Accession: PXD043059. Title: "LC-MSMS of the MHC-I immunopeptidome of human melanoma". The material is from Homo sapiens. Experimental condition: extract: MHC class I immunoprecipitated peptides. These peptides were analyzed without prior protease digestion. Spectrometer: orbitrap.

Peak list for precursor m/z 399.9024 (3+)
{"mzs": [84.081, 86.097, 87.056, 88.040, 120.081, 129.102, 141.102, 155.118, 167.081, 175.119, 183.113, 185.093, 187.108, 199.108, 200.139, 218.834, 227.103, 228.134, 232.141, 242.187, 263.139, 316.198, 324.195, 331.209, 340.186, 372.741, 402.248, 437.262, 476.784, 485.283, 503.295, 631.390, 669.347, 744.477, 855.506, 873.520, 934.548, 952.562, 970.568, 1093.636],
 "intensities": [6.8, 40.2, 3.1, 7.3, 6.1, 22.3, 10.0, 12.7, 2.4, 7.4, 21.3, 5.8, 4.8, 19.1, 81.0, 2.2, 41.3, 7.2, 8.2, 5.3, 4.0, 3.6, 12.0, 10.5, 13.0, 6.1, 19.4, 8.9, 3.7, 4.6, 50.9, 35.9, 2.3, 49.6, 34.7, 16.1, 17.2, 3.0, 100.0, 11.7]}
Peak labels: {"175.119": "y1 +R", "232.141": "y2 +G", "331.209": "y3 +V", "402.248": "y4 +A", "503.295": "y5 +T", "631.390": "y6 +K", "316.198": "y6(2+)", "744.477": "y7 +L", "372.741": "y7(2+)", "873.520": "y8 +E", "437.262": "y8(2+)", "970.568": "y9 +P", "324.195": "y9(3+)", "228.134": "b2 +NL", "485.283": "y5-H2O", "855.506": "y8-H2O", "952.562": "y9-H2O", "476.784": "y9-H2O(2+)", "87.056": "a1", "200.139": "a2", "199.108": "internal PE-CO", "227.103": "internal PE", "242.187": "internal LK", "340.186": "internal LPE", "84.081": "immonium K-NH3", "86.097": "immonium L/I"}
Possible sequences: {"NLPELKTAVGR": "very strong, 99%"}
Mods: none; Formula: C52H92N16O16; Error: -2.0 ppm; Explained intensity: 82%; Bonds covered: 9 of 10; Protein match: RUN and FYVE domain-containing protein 1 (RUFY1, Q96T51); Residues: 196-206; Order taken from the database: N1-L2